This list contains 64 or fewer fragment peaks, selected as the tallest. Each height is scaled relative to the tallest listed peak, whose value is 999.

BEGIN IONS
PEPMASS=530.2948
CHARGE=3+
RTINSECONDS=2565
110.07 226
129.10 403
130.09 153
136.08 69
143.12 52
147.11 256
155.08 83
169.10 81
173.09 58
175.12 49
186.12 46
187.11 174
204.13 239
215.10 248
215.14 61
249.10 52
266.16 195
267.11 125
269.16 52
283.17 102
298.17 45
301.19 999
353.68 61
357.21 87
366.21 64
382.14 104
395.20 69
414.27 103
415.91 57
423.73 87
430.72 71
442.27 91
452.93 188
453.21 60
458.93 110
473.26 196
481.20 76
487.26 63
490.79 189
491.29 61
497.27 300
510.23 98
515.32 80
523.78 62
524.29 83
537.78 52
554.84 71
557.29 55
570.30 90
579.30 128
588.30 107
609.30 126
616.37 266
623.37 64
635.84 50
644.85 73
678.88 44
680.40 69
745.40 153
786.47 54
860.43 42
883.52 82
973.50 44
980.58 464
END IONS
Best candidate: VDEHKPPGITTLPGK
Confidence: near certain, 99%
PTMs: none | Molecular formula: C71H117N19O22 | Precursor mass error: +0.3 ppm | Matched intensity: 83% | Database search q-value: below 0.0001 | Measured neutral mass: 1587.863 Da
Peak annotations: 147.11 y1 | 204.13 y2 | 301.19 y3 | 414.27 y4 | 515.32 y5 | 616.37 y6 | 786.47 y8 | 883.52 y9 | 442.27 y9(2+) | 980.58 y10 | 490.79 y10(2+) | 554.84 y11(2+) | 623.37 y12(2+) | 415.91 y12(3+) | 458.93 y13(3+) | 745.40 y14(2+) | 497.27 y14(3+) | 215.10 b2 | 481.20 b4 | 609.30 b5 | 353.68 b6(2+) | 860.43 b8 | 430.72 b8(2+) | 973.50 b9 | 487.26 b9(2+) | 537.78 b10(2+) | 588.30 b11(2+) | 644.85 b12(2+) | 129.10 y1-18 | 130.09 y1-17 | 186.12 y2-18 | 283.17 y3-18 | 678.88 y13-18(2+) | 579.30 b11-18(2+) | 635.84 b12-18(2+) | 187.11 a2 | 453.21 a4 | 524.29 p-18(3+) | 155.08 internal-PG | 215.14 internal-IT | 249.10 internal-EH-18 | 266.16 internal-HK | 267.11 internal-EH | 382.14 internal-DEH | 395.20 internal-EHK | 510.23 internal-DEHK | 110.07 imm H

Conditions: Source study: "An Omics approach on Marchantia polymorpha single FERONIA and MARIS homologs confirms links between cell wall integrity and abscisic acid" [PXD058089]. The sample is from Marchantia polymorpha. Experimental condition: run type: fraction series; material: thallus with rhizoids; pooled conditions: Tak-1, Tak-2, Mpfer-1, Mpmri-1; extract: strong cation exchange fractionation; fraction: SCX fraction 8. Enzymatic digestion was performed using trypsin. The spectra come from Q Exactive Plus, and fragmentation was by HCD.